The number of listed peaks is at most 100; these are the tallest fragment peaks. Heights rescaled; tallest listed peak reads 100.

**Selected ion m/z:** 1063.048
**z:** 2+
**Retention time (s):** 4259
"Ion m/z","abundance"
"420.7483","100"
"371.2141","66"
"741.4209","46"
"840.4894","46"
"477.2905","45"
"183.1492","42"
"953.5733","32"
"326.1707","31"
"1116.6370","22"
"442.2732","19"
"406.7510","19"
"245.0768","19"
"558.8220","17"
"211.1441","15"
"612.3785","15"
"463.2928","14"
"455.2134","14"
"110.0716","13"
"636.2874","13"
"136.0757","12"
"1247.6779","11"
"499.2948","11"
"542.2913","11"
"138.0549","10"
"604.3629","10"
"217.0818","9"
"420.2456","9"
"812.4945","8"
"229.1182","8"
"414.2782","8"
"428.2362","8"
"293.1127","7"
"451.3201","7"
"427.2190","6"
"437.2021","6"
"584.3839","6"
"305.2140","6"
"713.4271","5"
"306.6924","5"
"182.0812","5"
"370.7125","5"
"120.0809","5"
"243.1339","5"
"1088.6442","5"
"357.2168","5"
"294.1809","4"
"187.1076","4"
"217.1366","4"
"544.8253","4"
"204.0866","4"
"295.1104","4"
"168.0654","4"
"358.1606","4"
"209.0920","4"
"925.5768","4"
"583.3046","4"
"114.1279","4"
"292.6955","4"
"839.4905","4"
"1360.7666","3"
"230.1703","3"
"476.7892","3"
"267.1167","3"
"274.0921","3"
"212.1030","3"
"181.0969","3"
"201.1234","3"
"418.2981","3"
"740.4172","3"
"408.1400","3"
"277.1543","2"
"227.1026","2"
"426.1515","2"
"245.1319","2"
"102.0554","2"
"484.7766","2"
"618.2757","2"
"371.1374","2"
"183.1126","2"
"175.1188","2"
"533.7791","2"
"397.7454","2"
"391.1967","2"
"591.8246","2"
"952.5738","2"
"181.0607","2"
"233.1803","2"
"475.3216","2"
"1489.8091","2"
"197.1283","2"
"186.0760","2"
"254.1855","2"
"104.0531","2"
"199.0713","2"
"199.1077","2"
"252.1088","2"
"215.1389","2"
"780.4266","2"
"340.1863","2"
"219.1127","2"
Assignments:
741.4209  b4
840.4894  b5
953.5733  b6
326.1707  int PID
1116.6370  b7
442.2732  b1
558.8220  b7 2+
612.3785  b3
455.2134  int EPID
110.0716  imm H
636.2874  y5
136.0757  imm Y
1247.6779  b8
499.2948  b2
812.4945  a5
414.2782  a1
293.1127  y2-H2O
584.3839  a3
305.2140  intact tag
713.4271  a4
182.0812  y1
1088.6442  a7
358.1606  int IDE
925.5768  a6
1360.7666  b9
408.1400  y3-H2O
426.1515  y3
102.0554  imm E
618.2757  y5-H2O
1489.8091  b10
104.0531  imm M
340.1863  int IEP
Suggested sequence: (+304.21)-HGLEVIYMIEPIDEY 0.99
Theoretical neutral mass: 2124.0774 Da
Cleavages seen: 12 of 14
Protein's organism: Homo sapiens
Precursor neutral mass: 2124.081 Da
Order not shown by the fragments: P11-I12, D13-E14

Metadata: Derived from Homo sapiens. Experimental condition: strain: HEK293; material: cells; fraction: 8. Digestion protease: trypsin. Mass spectrometer: Q Exactive. Fragmentation method: HCD.